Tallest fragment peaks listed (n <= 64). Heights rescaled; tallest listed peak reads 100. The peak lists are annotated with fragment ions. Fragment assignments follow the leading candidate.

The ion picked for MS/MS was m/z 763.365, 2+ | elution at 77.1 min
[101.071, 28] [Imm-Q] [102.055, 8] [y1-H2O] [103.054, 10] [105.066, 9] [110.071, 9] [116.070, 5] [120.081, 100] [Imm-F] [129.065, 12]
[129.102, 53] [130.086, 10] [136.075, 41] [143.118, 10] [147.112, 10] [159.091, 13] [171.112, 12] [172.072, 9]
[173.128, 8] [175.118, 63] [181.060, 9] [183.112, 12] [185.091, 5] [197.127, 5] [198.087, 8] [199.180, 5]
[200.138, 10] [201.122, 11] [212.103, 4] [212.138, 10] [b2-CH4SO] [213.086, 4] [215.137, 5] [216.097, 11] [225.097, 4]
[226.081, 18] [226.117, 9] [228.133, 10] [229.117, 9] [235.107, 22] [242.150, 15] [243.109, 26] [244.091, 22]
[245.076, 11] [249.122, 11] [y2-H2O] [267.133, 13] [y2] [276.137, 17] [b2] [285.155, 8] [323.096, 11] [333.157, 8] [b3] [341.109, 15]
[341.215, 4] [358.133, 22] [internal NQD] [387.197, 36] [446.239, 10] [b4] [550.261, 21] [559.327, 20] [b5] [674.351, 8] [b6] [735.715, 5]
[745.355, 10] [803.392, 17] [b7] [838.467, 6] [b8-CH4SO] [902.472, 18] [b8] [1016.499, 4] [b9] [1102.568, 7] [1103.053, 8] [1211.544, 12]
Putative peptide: M(ox)KGLIDEVNQDFT, 0.90
Modified residues: oxidation on M1; Intensity explained: 32%; From protein: Fibrinogen alpha chain (FGA, P02671); Protein positions: 70-82; Termini: one end was not made by the enzyme; Residues the ladder does not order: M1-K2, Q10-D11, F12-T13

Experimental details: Species listed for the study: Mycobacterium tuberculosis and Homo sapiens. Proteins digested by filter-aided sample preparation (FASP) with trypsin; shotgun LC-MS/MS on an Ultimate 3000 nano-LC coupled to a Q Exactive mass spectrometer, data-dependent acquisition. The sample: extract: FASP tryptic digest. Peptides were generated by digestion with trypsin. Spectra were recorded on Q Exactive using HCD fragmentation.